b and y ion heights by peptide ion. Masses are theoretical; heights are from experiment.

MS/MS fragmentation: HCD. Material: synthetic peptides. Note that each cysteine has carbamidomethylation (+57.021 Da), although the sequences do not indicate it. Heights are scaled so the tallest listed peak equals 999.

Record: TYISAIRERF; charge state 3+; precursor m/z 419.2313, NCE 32
166.086	124	y1
265.118	79	b2
322.187	45	y2
396.230	57	y6^2+
439.746	363	y7^2+
451.230	47	y3
496.288	999	y8^2+
577.819	317	y9^2+

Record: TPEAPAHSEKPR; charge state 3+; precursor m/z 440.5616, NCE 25
175.119	5	y1
199.108	265	b2
265.158	5	y4^2+
272.172	34	y2
308.674	75	y5^2+
328.150	71	b3
352.672	99	b7^2+
377.204	101	y6^2+
396.188	25	b8^2+
399.187	56	b4
400.267	56	y3
412.722	23	y7^2+
460.709	12	b9^2+
461.249	637	y8^2+
496.767	597	y9^2+
524.757	9	b10^2+
529.309	53	y4
561.289	999	y10^2+
567.277	55	b6
609.815	620	y11^2+
616.341	206	y5
704.336	9	b7
753.400	30	y6
824.437	14	y7
921.490	27	y8
992.527	7	y9

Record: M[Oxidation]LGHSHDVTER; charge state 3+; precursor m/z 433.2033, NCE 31
175.119	269	y1
378.685	195	y6^2+
405.209	485	y3
422.201	285	y7^2+
490.731	207	y8^2+
504.278	356	y4
519.242	999	y9^2+
575.784	237	y10^2+
619.305	580	y5
756.363	283	y6
843.396	309	y7

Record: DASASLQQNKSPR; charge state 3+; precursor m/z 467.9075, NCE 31
175.119	280	y1
187.071	313	b2
272.172	93	y2
274.103	47	b3
359.204	147	y3
429.233	168	y7^2+
485.775	156	y8^2+
487.299	51	y4
529.291	610	y9^2+
564.810	402	y10^2+
601.342	91	y5
608.326	999	y11^2+
643.844	128	y12^2+
729.400	120	y6
857.459	93	y7